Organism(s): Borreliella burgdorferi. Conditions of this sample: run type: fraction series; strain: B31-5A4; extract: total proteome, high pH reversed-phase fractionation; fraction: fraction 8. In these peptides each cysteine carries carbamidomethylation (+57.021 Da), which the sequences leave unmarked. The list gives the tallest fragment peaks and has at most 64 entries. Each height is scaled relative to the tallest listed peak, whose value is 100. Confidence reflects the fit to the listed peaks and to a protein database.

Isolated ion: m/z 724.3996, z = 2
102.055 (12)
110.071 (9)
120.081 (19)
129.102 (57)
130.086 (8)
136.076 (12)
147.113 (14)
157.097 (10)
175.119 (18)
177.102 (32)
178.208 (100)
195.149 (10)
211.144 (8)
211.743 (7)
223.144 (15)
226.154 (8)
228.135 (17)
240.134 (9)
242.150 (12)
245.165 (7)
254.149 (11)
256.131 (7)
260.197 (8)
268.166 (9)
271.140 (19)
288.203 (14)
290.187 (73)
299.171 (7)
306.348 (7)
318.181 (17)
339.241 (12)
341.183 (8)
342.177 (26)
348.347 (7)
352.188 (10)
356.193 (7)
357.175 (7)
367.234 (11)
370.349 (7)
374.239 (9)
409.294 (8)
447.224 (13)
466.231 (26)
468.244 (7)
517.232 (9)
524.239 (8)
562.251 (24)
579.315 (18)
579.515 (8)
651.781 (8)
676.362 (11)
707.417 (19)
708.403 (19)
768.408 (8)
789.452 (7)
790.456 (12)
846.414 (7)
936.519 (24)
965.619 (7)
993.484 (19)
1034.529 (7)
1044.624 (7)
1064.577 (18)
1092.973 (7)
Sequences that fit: no confident match
Measured neutral mass: 1446.785 Da